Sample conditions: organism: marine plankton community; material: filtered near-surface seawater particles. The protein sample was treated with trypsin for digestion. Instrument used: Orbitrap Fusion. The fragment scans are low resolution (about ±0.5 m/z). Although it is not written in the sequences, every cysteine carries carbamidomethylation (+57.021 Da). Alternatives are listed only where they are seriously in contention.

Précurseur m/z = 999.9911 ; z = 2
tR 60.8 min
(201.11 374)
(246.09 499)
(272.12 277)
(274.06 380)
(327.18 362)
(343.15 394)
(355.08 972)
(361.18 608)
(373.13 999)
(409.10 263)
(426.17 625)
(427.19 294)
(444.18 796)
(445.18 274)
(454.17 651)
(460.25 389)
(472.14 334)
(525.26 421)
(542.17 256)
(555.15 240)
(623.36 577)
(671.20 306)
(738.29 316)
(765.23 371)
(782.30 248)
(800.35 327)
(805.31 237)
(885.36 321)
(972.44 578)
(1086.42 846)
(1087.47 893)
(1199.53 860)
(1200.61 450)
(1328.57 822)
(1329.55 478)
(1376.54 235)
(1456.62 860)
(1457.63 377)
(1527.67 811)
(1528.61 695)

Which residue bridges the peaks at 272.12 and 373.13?
They sit 101.01 apart, and that matches threonine (T) (residue mass 101.05).

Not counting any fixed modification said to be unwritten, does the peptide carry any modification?
No, there is none to report.

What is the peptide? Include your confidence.
VGDTVAQELNSFDYVDVK [0.99]

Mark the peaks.
y2 at 246.09 | y3 at 361.18 | y4 at 460.25 | y5 at 623.36 | y6 at 738.29 | y7 at 885.36 | y8 at 972.44 | y9 at 1086.42 | y10 at 1199.53 | y11 at 1328.57 | y12 at 1456.62 | y13 at 1527.67 | b3 at 272.12 | b4 at 373.13 | b5 at 472.14 | b7 at 671.20 | b8 at 800.35 | b13 at 1376.54 | b4-H2O at 355.08 | b5-H2O at 454.17 | b6-H2O at 525.26 | b8-H2O at 782.30 | a5 at 444.18 | y14-H2O++ or y14-NH3++ at 805.31 | y10 isotope at 1200.61 | y11 isotope at 1329.55 | y12 isotope at 1457.63 | y13 isotope at 1528.61

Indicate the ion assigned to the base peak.
At m/z 373.13 the ion is b4, which denotes the first 4 residues (VGDT), charge 1+.

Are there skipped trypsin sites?
None present.